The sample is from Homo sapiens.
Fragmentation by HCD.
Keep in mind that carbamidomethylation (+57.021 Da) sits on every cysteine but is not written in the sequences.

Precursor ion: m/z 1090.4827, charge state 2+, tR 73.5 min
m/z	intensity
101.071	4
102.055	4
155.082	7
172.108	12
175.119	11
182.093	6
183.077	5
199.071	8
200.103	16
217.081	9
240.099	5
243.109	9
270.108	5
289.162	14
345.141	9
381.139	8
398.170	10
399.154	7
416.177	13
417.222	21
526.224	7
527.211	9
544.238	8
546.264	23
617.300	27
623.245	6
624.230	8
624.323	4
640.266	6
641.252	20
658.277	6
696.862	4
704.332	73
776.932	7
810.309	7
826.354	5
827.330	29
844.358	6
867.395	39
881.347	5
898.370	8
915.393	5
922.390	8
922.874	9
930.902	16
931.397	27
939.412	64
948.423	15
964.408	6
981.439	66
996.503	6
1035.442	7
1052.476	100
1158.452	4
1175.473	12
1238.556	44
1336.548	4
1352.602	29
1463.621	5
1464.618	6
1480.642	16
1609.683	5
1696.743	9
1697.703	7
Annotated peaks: 175.119 -> y1, 289.162 -> y2, 417.222 -> y3, 546.264 -> y4, 617.300 -> y5, 704.332 -> y6, 867.395 -> y7, 981.439 -> y8, 1052.476 -> y9, 1238.556 -> y10, 1352.602 -> y11, 1696.743 -> y14, 948.423 -> y16^2+, 964.408 -> y8-NH3, 1035.442 -> y9-NH3, 1463.621 -> y12-NH3, 939.412 -> y16-H2O^2+, 172.108 -> QA-CO internal, 199.071 -> SE-H2O internal, 200.103 -> QA internal, 217.081 -> SE internal, 243.109 -> QN internal, 345.141 -> SEQ internal, 416.177 -> QASE internal, 101.071 -> Imm-Q, 102.055 -> Imm-E, 1464.618 -> y12-NH3 M+1
Peptide: [Acetyl]-NKQASEQNWANYSAEQNR
P(correct): 0.90
Mods: acetylation on the N-terminus | Molecular formula: C90H134N30O34 | Theoretical neutral mass: 2178.9679 Da | Precursor mass error: -7.8 ppm | Intensity explained: 67% | Cleavages seen: 13 of 17 | Organism: Homo sapiens | Precursor neutral mass: 2178.951 Da | Residues the ladder does not order: N1-K2, Q3-A4, S5-Q7